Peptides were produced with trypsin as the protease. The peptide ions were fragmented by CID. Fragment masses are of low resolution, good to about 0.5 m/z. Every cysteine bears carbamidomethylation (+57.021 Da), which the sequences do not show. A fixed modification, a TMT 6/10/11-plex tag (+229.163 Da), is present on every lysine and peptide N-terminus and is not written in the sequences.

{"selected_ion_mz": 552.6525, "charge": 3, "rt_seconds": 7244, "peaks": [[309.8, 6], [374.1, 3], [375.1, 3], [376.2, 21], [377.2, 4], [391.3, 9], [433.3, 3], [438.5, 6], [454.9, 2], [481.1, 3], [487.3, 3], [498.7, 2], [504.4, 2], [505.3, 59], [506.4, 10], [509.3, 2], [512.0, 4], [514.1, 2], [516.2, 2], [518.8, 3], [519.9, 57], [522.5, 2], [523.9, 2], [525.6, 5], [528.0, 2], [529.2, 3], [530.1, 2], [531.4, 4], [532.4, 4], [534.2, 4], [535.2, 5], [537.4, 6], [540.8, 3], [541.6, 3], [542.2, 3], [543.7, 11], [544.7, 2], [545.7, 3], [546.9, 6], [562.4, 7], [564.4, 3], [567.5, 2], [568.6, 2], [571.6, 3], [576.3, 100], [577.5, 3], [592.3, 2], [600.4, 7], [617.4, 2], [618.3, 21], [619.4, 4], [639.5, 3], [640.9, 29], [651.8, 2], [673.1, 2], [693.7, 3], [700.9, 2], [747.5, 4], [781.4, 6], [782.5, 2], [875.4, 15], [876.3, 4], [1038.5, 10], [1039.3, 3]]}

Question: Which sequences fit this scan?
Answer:
#1 LADAFQYIEK (99%)

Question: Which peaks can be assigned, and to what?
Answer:
- 376.2: y1
- 505.3: y2
- 618.3: y3
- 781.4: y4
- 391.3: y4^2+
- 564.4: y7^2+
- 529.2: b3
- 747.5: b5
- 875.4: b6
- 1038.5: b7
- 519.9: b7^2+
- 576.3: b8^2+
- 640.9: b9^2+
- 487.3: y2-H2O
- 377.2: y1 13C
- 506.4: y2 13C
- 619.4: y3 13C
- 782.5: y4 13C
- 876.3: b6 13C
- 1039.3: b7 13C